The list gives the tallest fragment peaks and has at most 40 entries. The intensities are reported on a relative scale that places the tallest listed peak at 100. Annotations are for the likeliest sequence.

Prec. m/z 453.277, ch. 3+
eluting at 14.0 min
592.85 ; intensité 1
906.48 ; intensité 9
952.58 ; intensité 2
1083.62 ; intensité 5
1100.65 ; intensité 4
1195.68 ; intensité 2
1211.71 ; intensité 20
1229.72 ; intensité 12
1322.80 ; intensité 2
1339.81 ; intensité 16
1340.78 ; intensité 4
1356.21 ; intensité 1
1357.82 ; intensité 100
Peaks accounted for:
952.58 b(8)
1083.62 b(9) +M
1211.71 b(10) +K
592.85 y(10)-NH3++
1357.82 precursor
Best candidate: RLQGVERIMKK
Confidence in the match: strong
PTMs: none
Formula: C58H108N20O15S
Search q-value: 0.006
Species: Homo sapiens
Observed mass: 1356.809 Da
Order taken from the database: R1-I8

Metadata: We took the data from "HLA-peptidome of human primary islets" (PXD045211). The specimen is from Homo sapiens. The study asks how interferon-alpha changes the HLA class I peptide repertoire presented by pancreatic beta cells, relevant to type 1 diabetes. This dataset holds the validation arm: HLA-I-bound peptides eluted from untreated primary human islet preparations from two non-diabetic donors, each injected twice. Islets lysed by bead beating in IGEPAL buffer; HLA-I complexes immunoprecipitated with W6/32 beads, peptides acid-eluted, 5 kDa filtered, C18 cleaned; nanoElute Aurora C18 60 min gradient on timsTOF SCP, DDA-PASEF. There was no protease digestion in this experiment. MS/MS acquired on timsTOF SCP.